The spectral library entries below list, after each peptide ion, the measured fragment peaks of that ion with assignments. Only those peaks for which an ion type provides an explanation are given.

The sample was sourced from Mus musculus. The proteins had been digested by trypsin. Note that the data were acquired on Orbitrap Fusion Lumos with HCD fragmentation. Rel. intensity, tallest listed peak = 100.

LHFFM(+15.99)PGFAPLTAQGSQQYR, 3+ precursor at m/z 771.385
120.081 25 = imm(F)
175.118 15 = y1
423.704 23 = b7++
497.237 25 = b8++
532.760 24 = b9++
616.313 18 = y11-NH3++
624.824 31 = y11++
681.336 23 = y5
692.323 43 = b5
738.357 100 = y6
753.869 15 = y14-NH3++
846.394 21 = b7
866.415 65 = y7
937.452 47 = y8
993.468 34 = b8
1000.503 20 = b9-CH4SO
1038.509 63 = y9
1064.507 87 = b9
1151.585 15 = y10
1248.641 64 = y11
Estimated confidence: high